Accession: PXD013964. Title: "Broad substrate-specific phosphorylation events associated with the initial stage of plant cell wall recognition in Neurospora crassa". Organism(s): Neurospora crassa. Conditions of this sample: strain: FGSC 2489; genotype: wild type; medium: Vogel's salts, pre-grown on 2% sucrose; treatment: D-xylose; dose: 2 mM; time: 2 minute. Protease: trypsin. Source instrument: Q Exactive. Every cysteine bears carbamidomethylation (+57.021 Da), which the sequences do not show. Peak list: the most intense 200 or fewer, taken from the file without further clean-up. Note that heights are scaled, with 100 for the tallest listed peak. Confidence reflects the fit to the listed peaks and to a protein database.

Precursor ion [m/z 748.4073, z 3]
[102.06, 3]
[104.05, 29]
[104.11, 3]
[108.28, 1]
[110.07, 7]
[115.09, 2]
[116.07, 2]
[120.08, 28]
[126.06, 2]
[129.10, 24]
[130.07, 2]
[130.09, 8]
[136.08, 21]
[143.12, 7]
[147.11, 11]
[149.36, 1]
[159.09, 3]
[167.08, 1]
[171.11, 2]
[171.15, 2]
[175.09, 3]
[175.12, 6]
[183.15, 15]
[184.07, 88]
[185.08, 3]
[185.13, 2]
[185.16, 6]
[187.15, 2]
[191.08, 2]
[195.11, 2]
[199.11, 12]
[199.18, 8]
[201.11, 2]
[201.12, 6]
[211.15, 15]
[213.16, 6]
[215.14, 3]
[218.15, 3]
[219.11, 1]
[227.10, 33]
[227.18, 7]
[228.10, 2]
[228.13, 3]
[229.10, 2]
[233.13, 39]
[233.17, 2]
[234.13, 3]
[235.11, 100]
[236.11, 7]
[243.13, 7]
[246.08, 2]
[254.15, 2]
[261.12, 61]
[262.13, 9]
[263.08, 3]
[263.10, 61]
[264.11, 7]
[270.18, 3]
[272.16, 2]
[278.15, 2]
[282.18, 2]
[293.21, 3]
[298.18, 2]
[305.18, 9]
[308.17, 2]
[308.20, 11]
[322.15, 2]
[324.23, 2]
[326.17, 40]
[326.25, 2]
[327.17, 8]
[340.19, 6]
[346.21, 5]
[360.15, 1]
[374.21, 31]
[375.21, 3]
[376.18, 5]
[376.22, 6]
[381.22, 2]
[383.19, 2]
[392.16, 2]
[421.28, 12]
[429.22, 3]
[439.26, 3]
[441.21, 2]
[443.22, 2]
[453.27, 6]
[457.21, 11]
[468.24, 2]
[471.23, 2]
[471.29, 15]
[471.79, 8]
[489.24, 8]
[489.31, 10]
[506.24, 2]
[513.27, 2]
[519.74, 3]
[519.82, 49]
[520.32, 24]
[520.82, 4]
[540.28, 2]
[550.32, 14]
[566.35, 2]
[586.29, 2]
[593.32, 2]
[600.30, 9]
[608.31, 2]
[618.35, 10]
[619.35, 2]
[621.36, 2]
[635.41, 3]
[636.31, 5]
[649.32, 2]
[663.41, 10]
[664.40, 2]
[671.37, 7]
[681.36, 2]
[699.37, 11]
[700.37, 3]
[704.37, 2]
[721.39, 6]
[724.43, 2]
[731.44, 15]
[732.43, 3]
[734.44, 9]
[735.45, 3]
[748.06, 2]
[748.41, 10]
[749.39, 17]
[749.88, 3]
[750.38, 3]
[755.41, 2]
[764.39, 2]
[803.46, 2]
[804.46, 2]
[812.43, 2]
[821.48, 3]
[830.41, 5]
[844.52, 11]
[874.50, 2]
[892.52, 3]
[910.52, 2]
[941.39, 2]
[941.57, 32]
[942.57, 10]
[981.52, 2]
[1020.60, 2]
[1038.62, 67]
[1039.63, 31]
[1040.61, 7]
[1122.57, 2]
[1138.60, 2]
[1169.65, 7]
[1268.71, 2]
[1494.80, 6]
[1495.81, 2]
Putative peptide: DFLPYLPEVMPPLLELASAK
Match confidence: very high
PTMs: none | Precursor error: +1.8 ppm | Share of listed intensity explained: 76% | Bonds covered: 14 of 19 | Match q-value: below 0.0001 | Neutral mass: 2242.200 Da
Marked peaks:
| m/z | ion |
|---|---|
| 102.06 | E immonium |
| 104.05 | M immonium |
| 120.08 | F immonium |
| 129.10 | y1-H2O |
| 130.09 | y1-NH3 |
| 136.08 | Y immonium |
| 147.11 | y1 |
| 183.15 | int LP-CO |
| 185.13 | int LA |
| 195.11 | int PP |
| 199.11 | int PE-CO |
| 199.18 | int LL-CO |
| 201.11 | int MP-CO |
| 201.12 | y2-NH3 |
| 211.15 | int LP |
| 215.14 | int LE-CO |
| 218.15 | y2 |
| 227.10 | int PE |
| 227.18 | int LL |
| 228.10 | int PE isotope |
| 229.10 | int MP |
| 233.13 | int PY-CO |
| 234.13 | int PY-CO isotope |
| 235.11 | a2 |
| 236.11 | a2 isotope |
| 243.13 | int LE |
| 254.15 | int LAS-H2O |
| 261.12 | int PY |
| 262.13 | int PY isotope |
| 263.10 | b2 |
| 264.11 | b2 isotope |
| 272.16 | int LAS |
| 305.18 | y3 |
| 308.20 | int PPL |
| 324.23 | int PLL |
| 326.17 | int PEV |
| 327.17 | int PEV isotope |
| 340.19 | int LPE |
| 374.21 | int LPY |
| 375.21 | int LPY isotope |
| 376.18 | b3 |
| 376.22 | y4 |
| 421.28 | int PPLL |
| 439.26 | int LPEV |
| 453.27 | int PLLE |
| 457.21 | int PEVM |
| 471.29 | y9²⁺ |
| 471.79 | y9²⁺ isotope |
| 489.31 | y5 |
| 519.82 | y10²⁺ |
| 520.32 | y10²⁺ isotope |
| 520.82 | y10²⁺ 2nd isotope |
| 550.32 | int PPLLE |
| 600.30 | int PYLPE |
| 608.31 | a5 |
| 618.35 | y6 |
| 619.35 | y6 isotope |
| 636.31 | b5 |
| 663.41 | int PPLLEL |
| 664.40 | int PPLLEL isotope |
| 699.37 | int PYLPEV |
| 700.37 | int PYLPEV isotope |
| 731.44 | y7 |
| 732.43 | y7 isotope |
| 748.41 | p³⁺ |
| 844.52 | y8 |
| 941.57 | y9 |
| 942.57 | y9 isotope |
| 1020.60 | y10-H2O |
| 1038.62 | y10 |
| 1039.63 | y10 isotope |
| 1169.65 | y11 |